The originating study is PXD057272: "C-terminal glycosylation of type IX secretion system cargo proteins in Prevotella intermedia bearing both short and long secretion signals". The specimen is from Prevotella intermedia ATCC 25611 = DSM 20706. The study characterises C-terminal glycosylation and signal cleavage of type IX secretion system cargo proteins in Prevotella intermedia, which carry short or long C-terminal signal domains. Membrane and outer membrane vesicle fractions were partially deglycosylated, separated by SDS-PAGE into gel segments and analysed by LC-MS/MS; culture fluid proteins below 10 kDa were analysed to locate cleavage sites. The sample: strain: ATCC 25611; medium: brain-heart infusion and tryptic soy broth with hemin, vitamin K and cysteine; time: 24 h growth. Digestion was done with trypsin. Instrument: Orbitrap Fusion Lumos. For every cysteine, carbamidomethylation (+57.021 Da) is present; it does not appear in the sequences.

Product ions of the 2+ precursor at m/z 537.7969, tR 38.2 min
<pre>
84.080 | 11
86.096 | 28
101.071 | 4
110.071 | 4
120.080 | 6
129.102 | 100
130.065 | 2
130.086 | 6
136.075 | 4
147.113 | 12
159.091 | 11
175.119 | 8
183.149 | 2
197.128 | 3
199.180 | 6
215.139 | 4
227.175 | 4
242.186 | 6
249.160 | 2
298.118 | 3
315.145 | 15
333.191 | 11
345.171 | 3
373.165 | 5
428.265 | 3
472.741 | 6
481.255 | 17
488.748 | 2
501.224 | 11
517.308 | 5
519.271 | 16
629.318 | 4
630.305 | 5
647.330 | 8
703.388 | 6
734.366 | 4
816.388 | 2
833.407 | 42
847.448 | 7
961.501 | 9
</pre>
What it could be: {"IKWQWWK": "99%"}
Calculated mass: 1073.5811 Da | Explained intensity: 82% | Stretches of unproven order: none
Annotated peaks:
<pre>
84.080 | 11 (immonium K-NH3)
86.096 | 28 (immonium L/I)
101.071 | 4 (immonium Q)
110.071 | 4 (?)
120.080 | 6 (?)
129.102 | 100 (y1-H2O)
130.065 | 2 (?)
130.086 | 6 (y1-NH3)
136.075 | 4 (?)
147.113 | 12 (y1)
159.091 | 11 (immonium W)
175.119 | 8 (?)
183.149 | 2 (?)
197.128 | 3 (?)
199.180 | 6 (?)
215.139 | 4 (?)
227.175 | 4 (?)
242.186 | 6 (b2)
249.160 | 2 (?)
298.118 | 3 (?)
315.145 | 15 (internal-WQ)
333.191 | 11 (y2)
345.171 | 3 (internal-WW-CO)
373.165 | 5 (internal-WW)
428.265 | 3 (b3)
472.741 | 6 (y6-NH3^2+)
481.255 | 17 (y6^2+)
488.748 | 2 (?)
501.224 | 11 (internal-WQW)
517.308 | 5 (?)
519.271 | 16 (y3)
629.318 | 4 (y4-H2O)
630.305 | 5 (y4-NH3)
647.330 | 8 (y4)
703.388 | 6 (?)
734.366 | 4 (?)
816.388 | 2 (y5-NH3)
833.407 | 42 (y5)
847.448 | 7 (?)
961.501 | 9 (y6)
</pre>